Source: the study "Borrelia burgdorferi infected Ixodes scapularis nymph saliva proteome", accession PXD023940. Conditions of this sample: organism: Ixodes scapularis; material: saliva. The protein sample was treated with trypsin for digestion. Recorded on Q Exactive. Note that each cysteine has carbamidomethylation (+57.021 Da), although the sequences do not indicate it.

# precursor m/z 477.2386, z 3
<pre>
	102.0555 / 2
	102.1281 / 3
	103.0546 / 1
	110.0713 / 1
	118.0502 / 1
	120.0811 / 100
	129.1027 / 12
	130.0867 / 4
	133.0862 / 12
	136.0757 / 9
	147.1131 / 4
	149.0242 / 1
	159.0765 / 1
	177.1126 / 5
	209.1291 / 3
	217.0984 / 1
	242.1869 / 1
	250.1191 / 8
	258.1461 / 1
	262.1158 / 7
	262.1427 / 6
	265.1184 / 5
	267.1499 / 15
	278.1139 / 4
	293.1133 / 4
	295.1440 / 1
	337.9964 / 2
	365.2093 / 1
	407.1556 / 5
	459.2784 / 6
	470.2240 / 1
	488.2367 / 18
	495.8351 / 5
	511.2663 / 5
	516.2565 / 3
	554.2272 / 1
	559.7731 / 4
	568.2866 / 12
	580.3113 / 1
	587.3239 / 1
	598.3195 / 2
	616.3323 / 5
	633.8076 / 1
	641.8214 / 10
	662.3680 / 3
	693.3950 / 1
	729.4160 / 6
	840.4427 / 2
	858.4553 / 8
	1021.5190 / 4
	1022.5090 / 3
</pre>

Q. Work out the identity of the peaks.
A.
imm. E	102.0555
imm. F	120.0811
y1-H2O	129.1027
y1-NH3	130.0867
imm. Y	136.0757
y1	147.1131
int IK	242.1869
int NY-CO	250.1191
y2	262.1427
int YE-CO	265.1184
a2	267.1499
int NY	278.1139
int YE	293.1133
b2	295.1440
y6 2+	365.2093
int NYE	407.1556
y4-H2O	470.2240
y4	488.2367
y8 2+	511.2663
int FNYE	554.2272
y9-NH3 2+	559.7731
y9 2+	568.2866
y5-H2O	598.3195
y5	616.3323
y10 2+	641.8214
y6	729.4160
y7-H2O	840.4427
y7	858.4553
y8	1021.5190
b8-NH3	1022.5090

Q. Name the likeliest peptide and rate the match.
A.
1. FFNYEIKPEDK: 99%